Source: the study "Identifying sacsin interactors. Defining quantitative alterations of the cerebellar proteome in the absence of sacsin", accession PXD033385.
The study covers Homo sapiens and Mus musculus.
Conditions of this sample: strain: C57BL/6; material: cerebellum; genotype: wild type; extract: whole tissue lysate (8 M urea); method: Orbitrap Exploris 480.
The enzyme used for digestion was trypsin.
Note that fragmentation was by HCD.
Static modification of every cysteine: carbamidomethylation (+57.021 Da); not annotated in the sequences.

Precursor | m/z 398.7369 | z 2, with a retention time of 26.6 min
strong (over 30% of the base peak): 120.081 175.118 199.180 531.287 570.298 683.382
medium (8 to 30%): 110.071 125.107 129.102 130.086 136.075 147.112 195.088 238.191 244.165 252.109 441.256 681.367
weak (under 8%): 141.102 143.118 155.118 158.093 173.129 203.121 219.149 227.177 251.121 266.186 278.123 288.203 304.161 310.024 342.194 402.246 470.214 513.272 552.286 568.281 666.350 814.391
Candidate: ILGQTHK, probability 0.80; alternatively LLNTHAK, probability 0.10
More than one sequence is compatible with the scan.
Observed mass: 795.459 Da
Interpreted peaks (top candidate): 683.382 (y6+); 570.298 (y5+); 199.180 (a2+); 110.071 (Imm-H); 129.102 (y1-H2O+); 147.112 (y1+); 130.086 (y1-NH3+); 342.194 (y6++); 552.286 (y5-H2O+); 266.186 (b3-H2O+); 666.350 (y6-NH3+); 227.177 (b2+); 513.272 (y4+)